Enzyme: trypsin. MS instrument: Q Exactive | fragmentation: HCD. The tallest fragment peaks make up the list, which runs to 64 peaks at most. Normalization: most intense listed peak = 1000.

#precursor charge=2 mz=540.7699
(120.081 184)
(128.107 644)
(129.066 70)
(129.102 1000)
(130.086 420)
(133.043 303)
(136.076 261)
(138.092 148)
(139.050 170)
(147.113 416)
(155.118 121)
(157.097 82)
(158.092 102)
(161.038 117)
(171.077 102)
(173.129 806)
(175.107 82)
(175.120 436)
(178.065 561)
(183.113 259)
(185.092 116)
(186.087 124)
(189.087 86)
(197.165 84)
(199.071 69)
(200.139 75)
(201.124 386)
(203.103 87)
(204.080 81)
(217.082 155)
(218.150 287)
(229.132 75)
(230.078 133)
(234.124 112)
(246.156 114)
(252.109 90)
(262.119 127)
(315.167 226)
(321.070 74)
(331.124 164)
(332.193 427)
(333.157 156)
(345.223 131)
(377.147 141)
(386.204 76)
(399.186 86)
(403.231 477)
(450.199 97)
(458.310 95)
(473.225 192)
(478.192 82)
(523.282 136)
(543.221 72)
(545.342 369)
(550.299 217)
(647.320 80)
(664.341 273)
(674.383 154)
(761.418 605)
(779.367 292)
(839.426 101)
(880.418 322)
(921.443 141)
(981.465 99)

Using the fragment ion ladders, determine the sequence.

The precursor at m/z 540.7699 with charge 2+ has a neutral mass of 1079.525 Da.

y ladder, starting at 19.018 for water plus a proton, read from the C-terminus:
y1 147.113: +128.095 = K
y2 218.150: +71.037 = A
y3 332.193: +114.043 = N
y4 403.231: +71.038 = A
y5 550.299: +147.068 = F
y6 664.341: +114.042 = N
y7 779.367: +115.026 = D
y8 880.418: +101.051 = T
y9 981.465: +101.047 = T
From the last y ion up to MH+: 99.07 = V

With a calculated mass of 1079.525 Da, VTTDNFANAK is the matched peptide.

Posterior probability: 99%
Labelled peaks:
147.113,y1 +K
218.150,y2 +A
332.193,y3 +N
403.231,y4 +A
550.299,y5 +F
664.341,y6 +N
779.367,y7 +D
880.418,y8 +T
981.465,y9 +T
201.124,b2 +VT
129.102,y1-H2O
130.086,y1-NH3
200.139,y2-H2O
315.167,y3-NH3
386.204,y4-NH3
647.320,y6-NH3
183.113,b2-H2O
399.186,b4-H2O
173.129,a2
331.124,TDN internal
333.157,NFA internal
377.147,DNF internal
478.192,TDNF internal
120.081,imm. F